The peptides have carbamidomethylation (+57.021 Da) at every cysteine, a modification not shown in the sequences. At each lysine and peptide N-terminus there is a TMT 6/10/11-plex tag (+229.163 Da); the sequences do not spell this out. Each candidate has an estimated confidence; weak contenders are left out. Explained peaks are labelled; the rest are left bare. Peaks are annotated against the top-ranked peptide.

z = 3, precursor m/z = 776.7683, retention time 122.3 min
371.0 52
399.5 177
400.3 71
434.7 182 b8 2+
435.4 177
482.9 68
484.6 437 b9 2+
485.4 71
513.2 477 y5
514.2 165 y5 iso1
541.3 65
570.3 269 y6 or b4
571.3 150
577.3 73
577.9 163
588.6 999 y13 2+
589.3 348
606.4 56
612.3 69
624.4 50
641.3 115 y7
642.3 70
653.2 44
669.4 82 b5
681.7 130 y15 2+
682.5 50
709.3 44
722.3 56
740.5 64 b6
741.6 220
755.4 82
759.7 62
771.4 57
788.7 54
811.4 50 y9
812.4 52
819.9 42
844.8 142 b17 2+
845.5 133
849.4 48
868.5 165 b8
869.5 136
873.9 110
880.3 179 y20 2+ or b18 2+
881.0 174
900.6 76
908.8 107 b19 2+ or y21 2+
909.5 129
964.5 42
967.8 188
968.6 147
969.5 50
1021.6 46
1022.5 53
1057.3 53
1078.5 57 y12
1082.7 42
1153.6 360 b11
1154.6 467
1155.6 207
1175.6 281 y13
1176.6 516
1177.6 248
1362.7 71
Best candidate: GLP[Oxidation]GVAGAVGEPGPLGIAGPP[Oxidation]GAR, leaning; GLP[Oxidation]GVAGAVGEPGPLGIAGP[Oxidation]PGAR, doubtful
Observed mass: 2327.283 Da

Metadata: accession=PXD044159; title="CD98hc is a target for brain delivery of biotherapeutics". Species sampled: Homo sapiens. The proteins were cleaved with trypsin. The measurements used Orbitrap Fusion as the mass spectrometer and CID for fragmentation. The fragment scans are low resolution (about ±0.5 m/z).